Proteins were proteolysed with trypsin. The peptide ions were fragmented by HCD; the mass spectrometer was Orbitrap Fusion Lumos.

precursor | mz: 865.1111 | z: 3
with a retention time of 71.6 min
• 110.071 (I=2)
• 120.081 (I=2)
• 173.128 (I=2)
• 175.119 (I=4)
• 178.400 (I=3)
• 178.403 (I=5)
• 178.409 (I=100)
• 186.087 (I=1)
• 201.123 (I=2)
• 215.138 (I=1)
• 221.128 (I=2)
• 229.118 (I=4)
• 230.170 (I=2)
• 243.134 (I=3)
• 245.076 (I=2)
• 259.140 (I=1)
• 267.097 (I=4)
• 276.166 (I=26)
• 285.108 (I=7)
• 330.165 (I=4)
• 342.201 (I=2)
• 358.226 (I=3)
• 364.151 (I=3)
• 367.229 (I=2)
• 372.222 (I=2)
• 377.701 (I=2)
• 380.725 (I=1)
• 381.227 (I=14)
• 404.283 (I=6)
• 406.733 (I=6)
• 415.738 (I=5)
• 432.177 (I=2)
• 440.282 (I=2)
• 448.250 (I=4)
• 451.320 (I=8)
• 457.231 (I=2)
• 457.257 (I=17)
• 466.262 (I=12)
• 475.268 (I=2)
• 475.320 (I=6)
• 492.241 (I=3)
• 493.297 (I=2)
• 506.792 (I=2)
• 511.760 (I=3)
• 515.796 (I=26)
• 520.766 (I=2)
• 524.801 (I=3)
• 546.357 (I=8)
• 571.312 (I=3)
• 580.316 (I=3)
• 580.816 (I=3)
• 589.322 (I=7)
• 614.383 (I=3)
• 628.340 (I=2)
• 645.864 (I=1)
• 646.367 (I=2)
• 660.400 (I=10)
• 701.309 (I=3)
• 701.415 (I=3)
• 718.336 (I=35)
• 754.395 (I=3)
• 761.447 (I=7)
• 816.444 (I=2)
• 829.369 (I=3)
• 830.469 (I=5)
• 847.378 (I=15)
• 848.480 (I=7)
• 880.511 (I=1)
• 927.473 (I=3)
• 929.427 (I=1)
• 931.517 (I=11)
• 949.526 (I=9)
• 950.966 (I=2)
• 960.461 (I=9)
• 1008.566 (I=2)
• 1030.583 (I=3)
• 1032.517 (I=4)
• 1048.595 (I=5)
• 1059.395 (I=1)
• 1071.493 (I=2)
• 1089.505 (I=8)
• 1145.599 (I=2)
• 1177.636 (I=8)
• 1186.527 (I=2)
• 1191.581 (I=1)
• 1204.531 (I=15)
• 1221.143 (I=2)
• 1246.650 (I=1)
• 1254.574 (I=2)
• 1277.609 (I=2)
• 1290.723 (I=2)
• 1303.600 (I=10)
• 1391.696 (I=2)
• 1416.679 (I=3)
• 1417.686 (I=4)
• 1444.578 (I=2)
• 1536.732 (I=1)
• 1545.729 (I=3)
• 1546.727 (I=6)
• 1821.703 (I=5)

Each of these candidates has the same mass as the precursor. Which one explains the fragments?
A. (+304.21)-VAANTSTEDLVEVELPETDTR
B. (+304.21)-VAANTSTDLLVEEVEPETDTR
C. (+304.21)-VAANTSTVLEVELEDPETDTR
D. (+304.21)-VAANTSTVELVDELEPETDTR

Choice D ((+304.21)-VAANTSTVELVDELEPETDTR). b and y ions matched in the spectrum: 12 for A, 17 for B, 16 for C and 21 for D.

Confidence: firm, 99%
Ions assigned: y6 (718.336); y2 (276.166); y7 (847.378); y10 (1204.531); b7-H2O (931.517); b4 (660.400); y11 (1303.600); y8 (960.461); b7 (949.526); b9 (1177.636); y9 (1089.505); b3 (546.357); b6 (848.480); b5 (761.447); b2 (475.320); b1 (404.283); b8 (1048.595); b6-H2O (830.469); y12 isotope (1417.686); TVE internal (330.165); y1 (175.119); y6-NH3 (701.309); y7-H2O (829.369); y4 (492.241); y12 (1416.679); y13 (1545.729); b8-H2O (1030.583); y9-H2O (1071.493); b10 (1290.723); VEL internal (342.201); ELVD internal (457.231); y10-H2O (1186.527); y2-NH3 (259.140)